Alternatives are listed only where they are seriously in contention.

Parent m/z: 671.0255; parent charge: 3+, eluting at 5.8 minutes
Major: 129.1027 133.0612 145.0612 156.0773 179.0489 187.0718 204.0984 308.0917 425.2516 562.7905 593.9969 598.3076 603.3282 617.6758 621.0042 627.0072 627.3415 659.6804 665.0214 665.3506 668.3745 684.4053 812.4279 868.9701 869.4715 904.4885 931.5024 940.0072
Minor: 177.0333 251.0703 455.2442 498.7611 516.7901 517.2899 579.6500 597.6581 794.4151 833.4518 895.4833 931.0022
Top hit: [Gln->pyro-Glu]-QGKKKDGSPSQAKKVDAAAN
Chance of being right: 0.99
Chemical formula: C84H143N27O30 | Calculated monoisotopic mass: 2010.0494 Da | Share of listed intensity explained: 56% | Bond coverage: 11 of 19 | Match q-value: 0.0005 | Protein: Ribosome-binding protein 1 (Rrbp1, Q99PL5) | Protein's organism: Mus musculus | Order taken from the database: Q1-K4, K5-D6, G7-S8, K13-D16
Fragment ions:
  133.0612 y1
  145.0612 int(GS)
  187.0718 y2-NH3
  204.0984 y2
  425.2516 b4
  455.2442 b9^2
  498.7611 b10^2
  562.7905 b11^2
  598.3076 b12^2
  665.0214 precursor-H2O^3
  665.3506 precursor-NH3^3
  668.3745 b6
  794.4151 b8-H2O
  812.4279 b8
  833.4518 b16^2
  868.9701 b17^2
  869.4715 b17^2 13C
  895.4833 b18-H2O^2
  904.4885 b18^2
  931.0022 b19-H2O^2
  931.5024 b19-NH3^2
  940.0072 b19^2

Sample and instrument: Source species: Mus musculus. Sample conditions: material: liver; strain: C57BL/KS; genotype: Lepr db/+; health: lean control; time: age 15 weeks. Protease digestion: not performed. Fragmentation type: HCD.